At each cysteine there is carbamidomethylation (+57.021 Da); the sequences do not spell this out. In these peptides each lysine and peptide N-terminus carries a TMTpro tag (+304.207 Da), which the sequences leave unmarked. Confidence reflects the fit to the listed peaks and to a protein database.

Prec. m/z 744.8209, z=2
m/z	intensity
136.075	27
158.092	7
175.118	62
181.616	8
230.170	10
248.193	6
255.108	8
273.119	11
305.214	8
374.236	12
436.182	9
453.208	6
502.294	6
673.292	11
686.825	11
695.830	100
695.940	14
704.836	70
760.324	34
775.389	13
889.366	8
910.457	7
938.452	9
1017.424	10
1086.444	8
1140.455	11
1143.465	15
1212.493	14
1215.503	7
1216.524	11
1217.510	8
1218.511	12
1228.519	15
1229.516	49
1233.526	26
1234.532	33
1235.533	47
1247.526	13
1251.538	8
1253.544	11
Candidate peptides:
- S[+79.9663]QESGYYDR, probability 0.99
Chemical formula: C54[13C]7H91N14[15N]2O25P | Intensity explained: 43% | Cleavages seen: 6 of 8 | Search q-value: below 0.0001 | Taxon: Homo sapiens | Order not shown by the fragments: G5-Y6, Y7-D8
Fragment matches:
175.118  y1
453.208  y3
673.292  y5
760.324  y6
889.366  y7
1017.424  y8
158.092  y1-NH3
273.119  y2-NH3
436.182  y3-NH3
502.294  b2-H3PO4
775.389  b5-H3PO4
938.452  b6-H3PO4
695.830  p-H3PO4++
136.075  immonium Y
305.214  whole tag

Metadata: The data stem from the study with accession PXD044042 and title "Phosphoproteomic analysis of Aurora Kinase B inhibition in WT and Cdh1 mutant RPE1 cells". Derived from Homo sapiens. Recorded for this sample: strain: RPE1; material: cells; tmt mix: wild type and Cdh1 mutant, barasertib and untreated. Peptides were produced with trypsin as the protease. Instrument: Orbitrap Eclipse (fragmentation by HCD).